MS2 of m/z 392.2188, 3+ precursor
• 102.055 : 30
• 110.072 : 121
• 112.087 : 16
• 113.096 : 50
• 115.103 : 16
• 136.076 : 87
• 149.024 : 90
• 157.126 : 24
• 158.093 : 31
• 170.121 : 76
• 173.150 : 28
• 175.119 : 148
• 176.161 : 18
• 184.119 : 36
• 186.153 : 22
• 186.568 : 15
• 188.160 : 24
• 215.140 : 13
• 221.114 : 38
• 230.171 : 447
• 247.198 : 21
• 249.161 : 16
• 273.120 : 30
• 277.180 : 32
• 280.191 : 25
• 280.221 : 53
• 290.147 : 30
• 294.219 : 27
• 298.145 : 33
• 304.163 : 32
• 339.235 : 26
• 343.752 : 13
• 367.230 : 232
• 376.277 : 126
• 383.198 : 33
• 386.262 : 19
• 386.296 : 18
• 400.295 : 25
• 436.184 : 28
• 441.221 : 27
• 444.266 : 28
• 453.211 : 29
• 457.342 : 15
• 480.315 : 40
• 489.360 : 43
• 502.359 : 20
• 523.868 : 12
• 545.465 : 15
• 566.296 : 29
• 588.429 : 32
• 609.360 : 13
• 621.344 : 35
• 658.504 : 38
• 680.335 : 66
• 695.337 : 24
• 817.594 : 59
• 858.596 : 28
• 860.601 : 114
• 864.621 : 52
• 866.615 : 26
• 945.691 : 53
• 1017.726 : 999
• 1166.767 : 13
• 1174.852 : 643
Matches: {"(tmt)-HLELYDR": "99%"}
Mods: a TMT 6/10/11-plex tag on the N-terminus; Formula: C50[13C]4H84N13[15N]O15; Calculated monoisotopic mass: 1173.6345 Da; Precursor mass error: +0.0 ppm; Share of listed intensity explained: 30%; Bonds covered: 6 of 6; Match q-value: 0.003; Organism: Homo sapiens; Observed mass: 1173.635 Da
Assignments: 230.171 is whole tag; 367.230 is b1; 175.119 is y1; 110.072 is immonium H; 136.076 is immonium Y; 480.315 is b2; 184.119 is b1++; 158.093 is y1-NH3; 290.147 is y2; 102.055 is immonium E; 273.120 is y2-NH3; 453.211 is y3; 566.296 is y4; 436.184 is y3-NH3; 339.235 is a1; 695.337 is y5; 112.087 is immonium R-NH3; 609.360 is b3

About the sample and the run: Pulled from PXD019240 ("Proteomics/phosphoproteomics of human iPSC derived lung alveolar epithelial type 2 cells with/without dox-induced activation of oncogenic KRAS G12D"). Sampled organism(s): Homo sapiens. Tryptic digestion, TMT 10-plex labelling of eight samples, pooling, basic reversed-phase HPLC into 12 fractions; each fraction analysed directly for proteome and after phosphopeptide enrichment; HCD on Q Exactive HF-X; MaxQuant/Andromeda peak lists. Conditions of this sample: strain: iPSC line with NKX2-1 GFP and SFTPC tdTomato reporters; material: iPSC-derived alveolar epithelial type 2 cells; genotype: doxycycline-inducible KRAS G12D in AAVS1; extract: whole proteome; tmt mix: doxycycline vs vehicle. Enzyme used for proteolysis: trypsin. Acquisition instrument: Q Exactive HF-X. Note that fragments of known charge are reported as if singly charged.